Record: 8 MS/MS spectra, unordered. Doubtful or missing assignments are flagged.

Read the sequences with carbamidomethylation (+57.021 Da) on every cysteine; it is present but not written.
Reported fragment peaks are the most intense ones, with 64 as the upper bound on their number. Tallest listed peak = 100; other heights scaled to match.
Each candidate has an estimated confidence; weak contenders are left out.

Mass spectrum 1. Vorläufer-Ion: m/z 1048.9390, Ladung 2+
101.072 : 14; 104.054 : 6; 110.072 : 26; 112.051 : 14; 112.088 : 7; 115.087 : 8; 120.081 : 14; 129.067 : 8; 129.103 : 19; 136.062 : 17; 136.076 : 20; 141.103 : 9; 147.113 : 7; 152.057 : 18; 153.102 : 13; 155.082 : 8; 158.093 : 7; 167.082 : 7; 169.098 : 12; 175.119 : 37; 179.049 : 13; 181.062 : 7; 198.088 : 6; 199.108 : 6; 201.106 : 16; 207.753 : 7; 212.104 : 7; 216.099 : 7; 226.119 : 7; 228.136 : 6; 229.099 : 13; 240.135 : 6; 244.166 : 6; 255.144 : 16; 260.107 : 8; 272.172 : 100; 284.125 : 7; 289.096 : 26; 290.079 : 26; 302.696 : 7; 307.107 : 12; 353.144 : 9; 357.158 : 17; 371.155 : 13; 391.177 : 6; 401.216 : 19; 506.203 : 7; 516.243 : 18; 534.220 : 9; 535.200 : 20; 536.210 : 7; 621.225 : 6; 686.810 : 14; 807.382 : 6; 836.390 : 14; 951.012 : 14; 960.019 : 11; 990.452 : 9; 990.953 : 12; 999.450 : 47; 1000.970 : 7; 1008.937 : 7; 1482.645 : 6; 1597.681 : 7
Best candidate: AAS[+79.9663]DALDRYATSYDDEPR at M+1
Certainty: 0.90
Not ruled out: none
Molecular formula: C84H127N24O37P | Theoretical neutral mass: 2094.8532 Da | Protein match: Bacteriophage T5 Orf172 DNA-binding domain-containing protein (NCU01211, Q1K834)
Matched peaks: 112.088: immonium R-NH3 | 115.087: a2 | 136.076: immonium Y | 158.093: y1-NH3 | 175.119: y1 | 212.104: b3-H3PO4 | 255.144: y2-NH3 | 272.172: y2 | 401.216: y3 | 516.243: y4 | 686.810: y11 2+ | 836.390: y14 2+ | 999.450: precursor-H3PO4 2+ | 1482.645: b14-H3PO4 | 1597.681: b15-H3PO4

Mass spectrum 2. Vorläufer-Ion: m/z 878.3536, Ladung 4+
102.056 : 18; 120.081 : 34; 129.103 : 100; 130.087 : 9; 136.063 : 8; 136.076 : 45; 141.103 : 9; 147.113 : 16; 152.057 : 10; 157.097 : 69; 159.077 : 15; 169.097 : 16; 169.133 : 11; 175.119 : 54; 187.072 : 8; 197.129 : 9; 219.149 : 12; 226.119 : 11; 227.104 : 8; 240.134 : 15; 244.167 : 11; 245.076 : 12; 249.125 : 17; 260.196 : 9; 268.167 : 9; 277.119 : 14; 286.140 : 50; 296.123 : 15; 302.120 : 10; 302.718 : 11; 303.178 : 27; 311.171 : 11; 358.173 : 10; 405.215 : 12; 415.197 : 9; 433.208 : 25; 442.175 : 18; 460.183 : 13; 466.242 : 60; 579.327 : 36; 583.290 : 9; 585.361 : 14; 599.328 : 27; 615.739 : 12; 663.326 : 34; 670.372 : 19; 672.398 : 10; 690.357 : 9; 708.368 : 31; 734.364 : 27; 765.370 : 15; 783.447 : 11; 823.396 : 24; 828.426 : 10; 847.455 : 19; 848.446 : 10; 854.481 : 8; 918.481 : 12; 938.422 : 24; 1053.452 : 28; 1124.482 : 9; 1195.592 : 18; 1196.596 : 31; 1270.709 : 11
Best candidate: GVEFVGGGT[+79.9663]SN[+0.9840]GYNFKDEDDTDADDDELYQR at M+1
Certainty: 0.30
Not ruled out: GVEFVGGGTS[+79.9663]NGYNFKDEDDTDADDDELYQR at M+2, probability 0.25; GVEFVGGGT[+79.9663]SNGYNFKDEDDTDADDDELYQR at M+2, probability 0.15; GVEFVGGGTSNGYNFKDEDDT[+79.9663]DADDDELYQR at M+2, probability 0.10; something unlisted, probability 0.20
Matched peaks for the first candidate: 102.056: immonium E | 120.081: immonium F | 129.103: a2 | 136.076: immonium Y | 157.097: b2 | 159.077: internal-DA-CO | 175.119: y1 | 187.072: internal-DA | 245.076: internal-DE | 249.125: internal-EF-CO | 277.119: internal-EF | 286.140: b3 | 303.178: y2 | 405.215: a4 | 415.197: b4-H2O | 433.208: b4 | 466.242: y3 | 579.327: y4 | 690.357: y5-H2O | 708.368: y5 | 823.396: y6 | 938.422: y7 | 1053.452: y8 | 1124.482: y9

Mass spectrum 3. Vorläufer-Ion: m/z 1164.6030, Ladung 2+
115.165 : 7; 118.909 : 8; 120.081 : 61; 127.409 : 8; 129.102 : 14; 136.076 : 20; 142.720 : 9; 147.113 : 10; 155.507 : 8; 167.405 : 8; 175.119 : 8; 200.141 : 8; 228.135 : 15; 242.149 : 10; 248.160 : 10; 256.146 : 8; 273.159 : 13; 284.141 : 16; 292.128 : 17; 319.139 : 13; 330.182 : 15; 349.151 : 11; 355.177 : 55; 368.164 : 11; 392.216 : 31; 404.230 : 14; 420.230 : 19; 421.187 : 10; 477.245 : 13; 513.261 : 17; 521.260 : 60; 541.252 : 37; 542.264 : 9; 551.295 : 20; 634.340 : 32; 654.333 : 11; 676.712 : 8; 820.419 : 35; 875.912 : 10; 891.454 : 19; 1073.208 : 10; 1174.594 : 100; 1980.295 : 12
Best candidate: GGIFGFYQGLIPWAWIEGSTK at M+1
Certainty: 0.90
Not ruled out: none
Molecular formula: C114H159N25O28 | Theoretical neutral mass: 2326.1786 Da | Protein match: Mitochondrial DNA replication protein YHM2 (NCU01689, V5INK3)
Matched peaks: 120.081: immonium F | 129.102: y1-H2O | 136.076: immonium Y | 147.113: y1 | 200.141: a3 | 228.135: b3 | 248.160: y2 | 256.146: internal-PW-CO | 284.141: internal-PW | 292.128: internal-YQ | 349.151: internal-YQG | 355.177: internal-PWA | 368.164: internal-GFY | 392.216: y4 | 521.260: y5 | 634.340: y6 | 820.419: y7 | 891.454: y8 | 1174.594: y10

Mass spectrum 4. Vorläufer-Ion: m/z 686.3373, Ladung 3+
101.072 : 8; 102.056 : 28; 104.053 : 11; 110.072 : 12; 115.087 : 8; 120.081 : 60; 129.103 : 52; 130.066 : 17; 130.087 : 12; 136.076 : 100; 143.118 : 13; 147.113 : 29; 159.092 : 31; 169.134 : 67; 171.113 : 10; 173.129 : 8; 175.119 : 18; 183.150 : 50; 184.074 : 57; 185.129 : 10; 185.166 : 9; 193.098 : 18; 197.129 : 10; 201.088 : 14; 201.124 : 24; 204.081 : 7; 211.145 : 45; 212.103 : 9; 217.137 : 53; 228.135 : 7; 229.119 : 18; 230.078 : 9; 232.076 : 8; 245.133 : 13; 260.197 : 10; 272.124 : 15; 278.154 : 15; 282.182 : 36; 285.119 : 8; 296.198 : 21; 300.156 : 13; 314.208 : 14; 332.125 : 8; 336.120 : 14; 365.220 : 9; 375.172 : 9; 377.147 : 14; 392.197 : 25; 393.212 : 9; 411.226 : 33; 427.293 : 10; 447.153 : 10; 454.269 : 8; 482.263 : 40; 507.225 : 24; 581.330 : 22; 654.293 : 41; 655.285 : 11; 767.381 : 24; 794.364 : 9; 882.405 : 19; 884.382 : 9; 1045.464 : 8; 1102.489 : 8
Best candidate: IMPLAEAVEGYDLFDNMK at M+1
Certainty: 0.99
Not ruled out: none
Molecular formula: C92H142N20O29S2 | Theoretical neutral mass: 2054.9693 Da | Protein match: S-(Hydroxymethyl)glutathione dehydrogenase (NCU00028, U9WGL1)
Matched peaks: 102.056: immonium E | 104.053: immonium M | 120.081: immonium F | 129.103: y1-H2O | 130.087: y1-NH3 | 136.076: immonium Y | 147.113: y1 | 217.137: a2 | 245.133: b2 | 272.124: internal-AEA | 278.154: y2 | 282.182: internal-PLA | 300.156: internal-EAV | 336.120: internal-GYD | 375.172: y3-NH3 | 377.147: internal-FDN | 392.197: y3 | 411.226: internal-PLAE | 482.263: internal-PLAEA | 507.225: y4 | 581.330: internal-PLAEAV | 654.293: y5 | 767.381: y6 | 882.405: y7 | 1045.464: y8 | 1102.489: y9

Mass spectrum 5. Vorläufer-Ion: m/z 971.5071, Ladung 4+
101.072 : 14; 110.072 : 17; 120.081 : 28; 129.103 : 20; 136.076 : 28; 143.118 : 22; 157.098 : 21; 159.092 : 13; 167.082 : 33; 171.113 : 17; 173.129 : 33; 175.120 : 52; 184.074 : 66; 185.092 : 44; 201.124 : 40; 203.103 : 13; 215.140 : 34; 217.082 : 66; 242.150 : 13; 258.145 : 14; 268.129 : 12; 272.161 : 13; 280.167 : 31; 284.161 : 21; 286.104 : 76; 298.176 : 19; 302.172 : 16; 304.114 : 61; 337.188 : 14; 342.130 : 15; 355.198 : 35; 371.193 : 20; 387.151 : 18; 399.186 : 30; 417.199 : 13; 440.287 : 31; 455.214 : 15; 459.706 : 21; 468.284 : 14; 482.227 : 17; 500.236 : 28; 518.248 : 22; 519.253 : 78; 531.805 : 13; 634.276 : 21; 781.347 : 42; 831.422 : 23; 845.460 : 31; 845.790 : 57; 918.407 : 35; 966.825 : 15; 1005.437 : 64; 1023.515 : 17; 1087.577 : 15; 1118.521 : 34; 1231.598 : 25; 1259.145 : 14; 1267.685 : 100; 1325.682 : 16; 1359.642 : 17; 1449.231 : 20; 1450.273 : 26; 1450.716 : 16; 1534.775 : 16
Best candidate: TDSLTPSLGITFDPIQRPGVSNLLQLLSHFDTQDR at M+1
Certainty: 0.80
Not ruled out: something unlisted, probability 0.20
Matched peaks: 101.072: immonium Q | 110.072: immonium H | 120.081: immonium F | 129.103: internal-GV-CO | 143.118: internal-LG-CO | 157.098: internal-GV | 167.082: internal-PS-H2O | 171.113: internal-LG | 173.129: internal-SL-CO | 175.120: y1 | 185.092: internal-PS | 201.124: internal-SL | 215.140: internal-LT | 217.082: b2 | 242.150: internal-IQ | 258.145: internal-SLG | 272.161: internal-GIT | 280.167: internal-PSL-H2O | 284.161: internal-SLT-H2O | 286.104: b3-H2O | 298.176: internal-PSL | 302.172: internal-SLT | 304.114: b3 | 355.198: internal-PSLG | 399.186: b4-H2O | 417.199: b4 | 459.706: y7 2+ | 468.284: internal-PSLGI | 500.236: b5-H2O | 518.248: b5 | 519.253: y4 | 634.276: y5 | 781.347: y6 | 845.460: y22 3+ | 845.790: y22 3+ 13C | 918.407: y7 | 1005.437: y8 | 1118.521: y9 | 1231.598: y10 | 1267.685: y22 2+ | 1449.231: y25 2+

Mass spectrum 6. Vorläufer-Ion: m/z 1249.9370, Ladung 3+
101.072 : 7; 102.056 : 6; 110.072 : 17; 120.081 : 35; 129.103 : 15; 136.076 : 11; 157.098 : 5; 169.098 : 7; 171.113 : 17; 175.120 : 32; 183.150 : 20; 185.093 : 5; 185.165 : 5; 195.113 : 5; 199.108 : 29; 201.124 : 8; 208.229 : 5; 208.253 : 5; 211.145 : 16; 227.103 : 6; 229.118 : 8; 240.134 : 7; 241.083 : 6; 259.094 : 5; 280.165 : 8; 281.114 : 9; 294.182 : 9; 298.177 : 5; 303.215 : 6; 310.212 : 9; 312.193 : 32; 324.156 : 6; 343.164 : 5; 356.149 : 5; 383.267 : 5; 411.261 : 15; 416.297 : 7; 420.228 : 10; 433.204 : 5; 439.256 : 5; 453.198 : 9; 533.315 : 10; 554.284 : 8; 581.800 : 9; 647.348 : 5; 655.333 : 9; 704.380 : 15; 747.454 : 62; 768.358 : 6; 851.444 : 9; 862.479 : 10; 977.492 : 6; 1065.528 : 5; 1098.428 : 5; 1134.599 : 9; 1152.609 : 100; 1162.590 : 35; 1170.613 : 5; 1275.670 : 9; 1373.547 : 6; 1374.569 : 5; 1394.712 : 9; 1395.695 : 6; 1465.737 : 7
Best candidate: TPIVEDYSAGNINDITS[+79.9663]PLSLASTTQDDPAYLKR at M+2
Certainty: 0.45
Not ruled out: TPIVEDYSAGNINDITSPLS[+79.9663]LASTTQDDPAYLKR at M+2, probability 0.15; TPIVEDYS[+79.9663]AGNINDITSPLSLASTTQDDPAYLKR at M+2, probability 0.15; TPIVEDYSAGNINDIT[+79.9663]SPLSLASTTQDDPAYLKR at M+2, probability 0.10; something unlisted, probability 0.15
These differ only in where the modification sits.
Protein match: Rho GTPase activator Rga (NCU07688, V5INV2)
Matched peaks for the first candidate: 101.072: immonium Q | 102.056: immonium E | 136.076: immonium Y | 171.113: a2 | 175.120: y1 | 199.108: b2 | 280.165: internal-PLS-H2O | 294.182: b3-H2O | 298.177: internal-PLS | 303.215: y2 | 310.212: internal-PIV | 312.193: b3 | 343.164: internal-IND | 383.267: a4 | 411.261: b4 | 416.297: y3 | 439.256: internal-PIVE | 554.284: internal-PIVED | 655.333: b6 | 747.454: y6 | 862.479: y7 | 1394.712: y12 | 1465.737: y13

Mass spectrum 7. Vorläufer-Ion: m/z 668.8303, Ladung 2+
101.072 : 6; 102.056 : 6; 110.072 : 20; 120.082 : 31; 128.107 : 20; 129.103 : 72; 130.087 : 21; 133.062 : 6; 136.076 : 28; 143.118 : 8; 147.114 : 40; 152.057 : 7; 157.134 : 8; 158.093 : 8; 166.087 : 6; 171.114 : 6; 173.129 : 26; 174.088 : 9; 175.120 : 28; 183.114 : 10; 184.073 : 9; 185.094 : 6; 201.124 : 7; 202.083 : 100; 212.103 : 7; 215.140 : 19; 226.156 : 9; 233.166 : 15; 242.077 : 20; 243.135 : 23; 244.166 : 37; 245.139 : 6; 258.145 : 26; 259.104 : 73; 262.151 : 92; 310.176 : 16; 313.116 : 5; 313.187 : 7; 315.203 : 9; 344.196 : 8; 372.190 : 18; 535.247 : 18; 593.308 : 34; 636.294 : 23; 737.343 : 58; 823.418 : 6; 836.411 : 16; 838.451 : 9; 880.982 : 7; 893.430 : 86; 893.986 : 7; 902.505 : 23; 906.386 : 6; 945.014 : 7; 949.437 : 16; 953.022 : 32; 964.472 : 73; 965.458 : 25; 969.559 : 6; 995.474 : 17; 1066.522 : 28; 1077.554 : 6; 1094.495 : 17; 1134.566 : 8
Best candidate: NSGLAGVTTASDSR at M+1
Certainty: 0.99
Not ruled out: none
Molecular formula: C52H90N18O23 | Theoretical neutral mass: 1334.6426 Da | Protein match: Glucan synthesis regulatory protein (cot-2, P38678)
Matched peaks: 143.118: internal-GL-CO | 158.093: y1-NH3 | 171.114: internal-GL | 173.129: internal-VT-CO | 174.088: a2 | 175.120: y1 | 183.114: internal-VT-H2O | 184.073: b2-H2O | 201.124: internal-VT | 202.083: b2 | 242.077: b3-NH3 | 258.145: internal-SGL | 259.104: b3 | 262.151: y2 | 344.196: a4 | 372.190: b4 | 535.247: y5 | 636.294: y6 | 737.343: y7 | 836.411: y8 | 893.430: y9 | 964.472: y10 | 1077.554: y11 | 1134.566: y12

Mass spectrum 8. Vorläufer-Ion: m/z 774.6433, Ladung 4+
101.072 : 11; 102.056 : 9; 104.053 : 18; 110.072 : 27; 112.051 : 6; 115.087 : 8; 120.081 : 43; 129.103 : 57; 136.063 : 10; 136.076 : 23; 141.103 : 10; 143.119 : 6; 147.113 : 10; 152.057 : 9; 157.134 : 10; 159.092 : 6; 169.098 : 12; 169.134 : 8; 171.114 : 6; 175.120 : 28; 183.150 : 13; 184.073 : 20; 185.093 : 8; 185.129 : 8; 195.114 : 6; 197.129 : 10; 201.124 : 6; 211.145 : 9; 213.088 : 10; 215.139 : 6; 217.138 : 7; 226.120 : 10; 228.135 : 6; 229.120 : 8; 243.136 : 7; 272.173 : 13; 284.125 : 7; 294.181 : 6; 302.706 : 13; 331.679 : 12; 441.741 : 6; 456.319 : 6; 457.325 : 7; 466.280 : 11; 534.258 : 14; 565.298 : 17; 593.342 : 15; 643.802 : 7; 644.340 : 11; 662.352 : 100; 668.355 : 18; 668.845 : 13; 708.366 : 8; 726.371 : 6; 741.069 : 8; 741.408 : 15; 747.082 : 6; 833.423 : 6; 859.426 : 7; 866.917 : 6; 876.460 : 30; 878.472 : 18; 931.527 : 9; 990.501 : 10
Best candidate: LKNEPVSS[+79.9663]PMKLEAQLDAMGVIPPSSFK at M+2
Certainty: 0.75
Not ruled out: LKNEPVS[+79.9663]SPMKLEAQLDAMGVIPPSSFK at M+2, probability 0.15
These differ only in where the modification sits.
Protein match: DNA polymerase alpha subunit B (NCU03597, Q1K7S4)
Matched peaks for the first candidate: 101.072: immonium Q | 102.056: immonium E | 104.053: immonium M | 120.081: immonium F | 129.103: y1-H2O | 147.113: y1 | 243.136: b4 2+ | 294.181: y2 | 331.679: y6 2+ | 565.298: y5 | 644.340: y18 3+ | 662.352: y6 | 866.917: b15 2+ | 931.527: y9

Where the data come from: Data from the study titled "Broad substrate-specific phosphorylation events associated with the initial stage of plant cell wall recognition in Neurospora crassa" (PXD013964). The sample comes from Neurospora crassa. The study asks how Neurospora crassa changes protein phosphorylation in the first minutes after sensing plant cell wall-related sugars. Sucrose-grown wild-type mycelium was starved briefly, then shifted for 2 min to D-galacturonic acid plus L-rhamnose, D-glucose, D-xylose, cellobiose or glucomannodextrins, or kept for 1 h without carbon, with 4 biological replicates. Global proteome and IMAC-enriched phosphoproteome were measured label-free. The enzyme used for digestion was trypsin. Mass spectrometer: Q Exactive.